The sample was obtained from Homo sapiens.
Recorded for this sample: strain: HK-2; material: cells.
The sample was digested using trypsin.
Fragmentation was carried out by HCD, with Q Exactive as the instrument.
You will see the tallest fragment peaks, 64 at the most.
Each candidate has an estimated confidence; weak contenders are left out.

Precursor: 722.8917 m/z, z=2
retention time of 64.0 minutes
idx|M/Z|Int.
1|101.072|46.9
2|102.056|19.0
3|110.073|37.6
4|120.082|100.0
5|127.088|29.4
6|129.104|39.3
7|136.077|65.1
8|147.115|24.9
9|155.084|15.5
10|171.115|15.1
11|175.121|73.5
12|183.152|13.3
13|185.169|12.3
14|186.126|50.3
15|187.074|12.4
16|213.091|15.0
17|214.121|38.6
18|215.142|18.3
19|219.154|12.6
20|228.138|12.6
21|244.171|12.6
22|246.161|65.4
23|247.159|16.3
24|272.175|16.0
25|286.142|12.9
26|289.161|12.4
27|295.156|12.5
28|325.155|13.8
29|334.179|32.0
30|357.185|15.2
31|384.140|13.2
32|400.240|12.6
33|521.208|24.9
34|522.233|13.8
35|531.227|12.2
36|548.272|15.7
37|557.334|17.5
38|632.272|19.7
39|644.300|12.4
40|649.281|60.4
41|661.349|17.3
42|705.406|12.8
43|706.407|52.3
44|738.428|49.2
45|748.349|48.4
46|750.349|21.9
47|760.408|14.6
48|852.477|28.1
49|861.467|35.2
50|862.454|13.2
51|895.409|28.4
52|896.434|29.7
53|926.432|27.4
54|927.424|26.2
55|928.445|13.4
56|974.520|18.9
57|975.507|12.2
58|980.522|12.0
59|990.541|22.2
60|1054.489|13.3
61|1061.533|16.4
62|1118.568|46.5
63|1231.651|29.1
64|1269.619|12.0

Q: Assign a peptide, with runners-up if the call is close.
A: NVLGAETVLNQMR
Est. probability: 0.99

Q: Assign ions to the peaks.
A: 101.072 immonium Q | 102.056 immonium E | 175.121 y1 | 186.126 a2 | 214.121 b2 | 531.227 y4-NH3 | 548.272 y4 | 661.349 y5 | 760.408 y6 | 861.467 y7 | 1061.533 y9 | 1118.568 y10 | 1231.651 y11

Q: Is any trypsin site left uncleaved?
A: None present.